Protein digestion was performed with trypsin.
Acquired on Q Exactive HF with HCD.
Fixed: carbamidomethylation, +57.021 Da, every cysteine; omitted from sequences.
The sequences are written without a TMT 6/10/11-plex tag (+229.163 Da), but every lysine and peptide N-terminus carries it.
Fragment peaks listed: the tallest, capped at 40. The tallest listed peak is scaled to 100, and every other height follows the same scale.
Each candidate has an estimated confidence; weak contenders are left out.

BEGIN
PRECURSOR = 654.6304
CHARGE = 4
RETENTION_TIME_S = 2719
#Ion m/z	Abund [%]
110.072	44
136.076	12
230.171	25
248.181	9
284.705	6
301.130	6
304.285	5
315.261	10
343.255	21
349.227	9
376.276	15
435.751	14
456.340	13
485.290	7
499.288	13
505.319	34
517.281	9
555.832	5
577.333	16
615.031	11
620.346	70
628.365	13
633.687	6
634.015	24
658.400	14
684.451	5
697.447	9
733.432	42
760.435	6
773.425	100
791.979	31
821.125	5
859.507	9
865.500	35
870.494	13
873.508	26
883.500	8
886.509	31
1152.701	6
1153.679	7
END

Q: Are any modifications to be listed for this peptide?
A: No modification to report.

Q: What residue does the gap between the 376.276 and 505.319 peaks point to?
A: Measured gap 129.043 versus residue mass 129.043: a match to glutamate (E).

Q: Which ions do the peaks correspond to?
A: 376.28 y1 | 505.32 y2 | 620.35 y3 | 733.43 y4 | 870.49 y5 | 435.75 y5 2+ | 517.28 y6 2+ | 760.44 y8 2+ | 865.50 y10 2+ | 577.33 y10 3+ | 615.03 y11 3+ | 343.26 b1 | 456.34 b2 | 658.40 b4 | 773.43 b5 | 886.51 b6 | 791.98 b10 2+ | 873.51 b11 2+ | 628.37 b12 3+ | 315.26 a1 | 301.13 int. YH | 697.45 int. PIKE | 110.07 imm H | 136.08 imm Y | 230.17 intact tag

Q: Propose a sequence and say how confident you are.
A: ILSDDIPIKEYHIDEK
ID confidence: near certain
Runners-up: none close

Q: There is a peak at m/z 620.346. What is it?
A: The peak at m/z 620.346 comes from y3, that is, the last 3 residues (DEK), charge 1+.

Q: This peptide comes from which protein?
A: UV excision repair protein RAD23 (Rad23a, A6IY71), residues 54 to 69.

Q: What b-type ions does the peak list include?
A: b1, b2, b4, b5, b6, b10, b11 and b12.